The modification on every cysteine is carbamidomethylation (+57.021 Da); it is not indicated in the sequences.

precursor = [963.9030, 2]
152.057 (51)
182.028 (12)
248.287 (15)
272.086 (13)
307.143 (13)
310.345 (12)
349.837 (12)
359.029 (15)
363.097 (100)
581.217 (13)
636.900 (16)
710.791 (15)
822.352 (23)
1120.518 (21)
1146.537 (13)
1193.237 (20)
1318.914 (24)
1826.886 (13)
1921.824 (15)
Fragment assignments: 307.143 y2, 581.217 y4, 822.352 y6, 1120.518 y9, 363.097 b3
Leading candidate: SCDVSEEGQLLQCNCK
Assignment confidence: fairly high, 90%
PTMs: only the fixed ones
Explained intensity: 41%
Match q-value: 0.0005
Organism: Caenorhabditis elegans

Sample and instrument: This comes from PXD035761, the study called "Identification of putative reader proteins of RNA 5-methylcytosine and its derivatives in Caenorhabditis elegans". Organism(s): Caenorhabditis elegans. RNA pulldown study to find proteins that read 5-methylcytosine (m5C) and its oxidised derivatives (hm5C, hm5Cm, f5C) in C. elegans. Biotinylated RNA baits carrying modified cytosines in single-strand, double-strand and loop contexts were incubated with whole-worm lysates from gravid adults, with beads-only and unmodified-C baits as controls, in biological triplicate. The sample: material: whole worm lysate, RNA bait pulldown; time: gravid adult; medium: NGM plates with E. coli HB101. Enzyme: trypsin. Mass spectrometer used: Q Exactive. Charge deconvolution was applied to those fragments whose charge was readable.